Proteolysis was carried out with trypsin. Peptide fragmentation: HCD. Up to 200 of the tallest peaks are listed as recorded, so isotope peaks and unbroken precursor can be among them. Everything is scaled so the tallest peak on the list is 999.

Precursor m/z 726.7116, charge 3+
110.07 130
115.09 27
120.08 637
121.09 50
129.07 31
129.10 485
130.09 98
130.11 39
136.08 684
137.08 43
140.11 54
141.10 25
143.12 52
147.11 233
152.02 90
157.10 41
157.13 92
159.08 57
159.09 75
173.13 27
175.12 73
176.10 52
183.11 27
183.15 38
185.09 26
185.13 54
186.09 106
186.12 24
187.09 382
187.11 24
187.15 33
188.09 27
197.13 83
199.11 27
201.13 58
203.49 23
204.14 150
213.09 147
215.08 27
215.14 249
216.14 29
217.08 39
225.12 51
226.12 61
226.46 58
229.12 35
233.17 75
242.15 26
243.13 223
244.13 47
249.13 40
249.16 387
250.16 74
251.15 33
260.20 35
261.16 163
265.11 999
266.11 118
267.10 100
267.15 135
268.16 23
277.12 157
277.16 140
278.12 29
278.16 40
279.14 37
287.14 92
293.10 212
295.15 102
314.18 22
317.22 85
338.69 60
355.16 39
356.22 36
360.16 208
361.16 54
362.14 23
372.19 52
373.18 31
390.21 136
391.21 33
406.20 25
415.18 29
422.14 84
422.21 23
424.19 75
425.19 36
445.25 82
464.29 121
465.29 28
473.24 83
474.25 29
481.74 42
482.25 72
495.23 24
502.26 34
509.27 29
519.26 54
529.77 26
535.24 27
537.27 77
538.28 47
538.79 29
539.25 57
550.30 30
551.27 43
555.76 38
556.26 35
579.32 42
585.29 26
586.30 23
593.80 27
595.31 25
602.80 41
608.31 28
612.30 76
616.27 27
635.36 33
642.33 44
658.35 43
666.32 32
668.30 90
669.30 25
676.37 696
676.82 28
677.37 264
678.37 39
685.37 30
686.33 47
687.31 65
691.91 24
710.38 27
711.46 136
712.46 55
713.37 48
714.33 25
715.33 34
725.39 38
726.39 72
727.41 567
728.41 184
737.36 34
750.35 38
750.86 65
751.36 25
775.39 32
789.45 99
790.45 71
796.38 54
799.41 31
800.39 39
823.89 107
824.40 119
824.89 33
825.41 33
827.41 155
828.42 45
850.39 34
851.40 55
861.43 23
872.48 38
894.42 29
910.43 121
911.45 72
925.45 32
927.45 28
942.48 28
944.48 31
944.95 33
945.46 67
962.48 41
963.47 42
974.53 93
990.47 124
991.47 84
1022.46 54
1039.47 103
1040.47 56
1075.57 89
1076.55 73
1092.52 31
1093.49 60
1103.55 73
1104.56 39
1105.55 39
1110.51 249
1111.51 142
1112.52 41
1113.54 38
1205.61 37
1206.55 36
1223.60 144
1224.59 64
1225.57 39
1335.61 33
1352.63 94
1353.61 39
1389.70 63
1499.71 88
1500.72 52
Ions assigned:
110.07,H immonium
120.08,F immonium
121.09,F immonium isotope
129.10,y1-H2O
130.09,y1-NH3
130.11,y1-H2O isotope
136.08,Y immonium
137.08,Y immonium isotope
147.11,y1
186.12,y2-H2O
187.11,y2-NH3
204.14,y2
249.16,a2
250.16,a2 isotope
277.16,b2
287.14,TGQ internal
317.22,y3
338.69,y6 2+
360.16,PDF internal
361.16,PDF internal isotope
406.20,b3
464.29,y4
465.29,y4 isotope
473.24,IPDF internal
529.77,y10-NH3 2+
579.32,y5
593.80,b10-H2O 2+
602.80,b10 2+
658.35,y6-H2O
676.37,y6
677.37,y6 isotope
678.37,y6 2nd isotope
685.37,a6
713.37,b6
789.45,y7
790.45,y7 isotope
827.41,b7
828.42,b7 isotope
942.48,y17-H2O 2+
962.48,a8
963.47,a8 isotope
974.53,y9
990.47,b8
991.47,b8 isotope
1075.57,y10
1103.55,b9
1104.56,b9 isotope
1389.70,b12
Candidates:
#1 YLELGHNYLTGQIPDFLGK (confidence 99%)
Formula: C102H152N24O29
Calculated mass: 2177.1157 Da
Precursor error: -1.3 ppm
Share of listed intensity explained: 37%
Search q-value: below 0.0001
Observed mass: 2177.113 Da